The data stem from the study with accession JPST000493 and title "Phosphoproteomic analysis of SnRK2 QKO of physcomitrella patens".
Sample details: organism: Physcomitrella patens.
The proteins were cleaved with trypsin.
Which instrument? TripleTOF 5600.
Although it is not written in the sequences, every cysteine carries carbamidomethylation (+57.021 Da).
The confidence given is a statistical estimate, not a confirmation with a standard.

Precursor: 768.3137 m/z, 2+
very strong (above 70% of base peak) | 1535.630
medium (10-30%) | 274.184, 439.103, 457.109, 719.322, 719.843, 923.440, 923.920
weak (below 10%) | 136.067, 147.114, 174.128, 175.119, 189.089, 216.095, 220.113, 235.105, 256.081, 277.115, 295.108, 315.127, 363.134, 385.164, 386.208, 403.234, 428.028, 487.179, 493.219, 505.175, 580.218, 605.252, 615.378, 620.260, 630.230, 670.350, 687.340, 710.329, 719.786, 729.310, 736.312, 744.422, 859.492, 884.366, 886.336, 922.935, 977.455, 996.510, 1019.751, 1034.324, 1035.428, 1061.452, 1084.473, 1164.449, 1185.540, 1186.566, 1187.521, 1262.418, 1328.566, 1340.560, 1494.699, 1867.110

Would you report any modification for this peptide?
Yes. What should be reported: cyclisation to pyroglutamate on the N-terminus, phosphorylation on S3 and oxidation on M4.

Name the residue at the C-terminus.
Arginine, R.

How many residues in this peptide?
The peptide has 12 residues.

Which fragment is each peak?
175.119  y1 +R
274.184  y2 +V
403.234  y3 +E
615.378  y5 +IV
744.422  y6 +E
996.510  y8 +HD
1034.324  b8
1262.418  b10 +VE
386.208  y3-NH3
295.108  b3-H3PO4
1035.428  b9-H3PO4
1164.449  b10-H3PO4
719.322  prec-H3PO4²⁺
736.312  prec-CH4SO²⁺

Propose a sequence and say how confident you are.
(-17.03)-QNS(+79.97)M(+15.99)HDEIVEVR
Est. probability: 0.99

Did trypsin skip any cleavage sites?
Zero.

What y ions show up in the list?
y1, y2, y3, y5, y6 and y8.